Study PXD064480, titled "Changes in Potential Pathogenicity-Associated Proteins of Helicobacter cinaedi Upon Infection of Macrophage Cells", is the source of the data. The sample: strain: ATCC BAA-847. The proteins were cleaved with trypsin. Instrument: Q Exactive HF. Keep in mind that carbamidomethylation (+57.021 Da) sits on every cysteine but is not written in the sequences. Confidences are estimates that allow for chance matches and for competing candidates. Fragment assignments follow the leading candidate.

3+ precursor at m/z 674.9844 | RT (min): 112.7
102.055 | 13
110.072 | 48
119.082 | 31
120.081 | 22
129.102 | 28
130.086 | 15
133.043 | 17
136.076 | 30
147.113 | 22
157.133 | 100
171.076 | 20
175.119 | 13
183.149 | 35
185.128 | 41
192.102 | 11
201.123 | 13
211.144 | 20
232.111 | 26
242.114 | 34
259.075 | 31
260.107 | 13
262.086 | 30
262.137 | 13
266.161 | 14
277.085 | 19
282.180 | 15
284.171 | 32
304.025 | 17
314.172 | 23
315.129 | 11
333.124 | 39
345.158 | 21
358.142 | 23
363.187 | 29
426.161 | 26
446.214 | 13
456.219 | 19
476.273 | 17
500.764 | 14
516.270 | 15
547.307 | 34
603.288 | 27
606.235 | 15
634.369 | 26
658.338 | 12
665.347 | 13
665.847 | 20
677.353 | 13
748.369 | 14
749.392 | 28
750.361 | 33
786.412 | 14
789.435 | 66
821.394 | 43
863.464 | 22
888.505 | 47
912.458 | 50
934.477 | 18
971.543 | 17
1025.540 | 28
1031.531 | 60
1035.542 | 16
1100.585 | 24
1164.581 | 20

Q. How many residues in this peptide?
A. The peptide is 18 residues long.

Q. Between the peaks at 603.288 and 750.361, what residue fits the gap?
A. Difference 147.073, in line with phenylalanine (F) (residue mass 147.068).

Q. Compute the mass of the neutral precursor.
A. 2021.931 Da, where the mass equals 3 times (m/z − 1.00728).

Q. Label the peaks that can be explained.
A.
ion	m/z
y1	147.113
y2	284.171
y4	456.219
y5	603.288
y6	750.361
y7	821.394
y8	934.477
y9	1031.531
y9²⁺	516.270
b2	262.086
b3	333.124
b5	606.235
y1-H2O	129.102
y1-NH3	130.086
y2-H2O	266.161
int PLA	282.180
int CAL	345.158
immonium E	102.055
immonium H	110.072
immonium F	120.081
immonium C(cam)	133.043

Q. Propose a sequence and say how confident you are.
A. {"TCALCVEGTPLAFFGDHK": "99%"}
Likely co-fragmented peptide: AIEM(+15.99)VLEALTDK [z=2] - b2 185.128, y2 262.137, b3 314.172, y3 363.187, y4 476.273, y5 547.307, y7 789.435, y8 888.505, y9 1035.542, y10 1164.581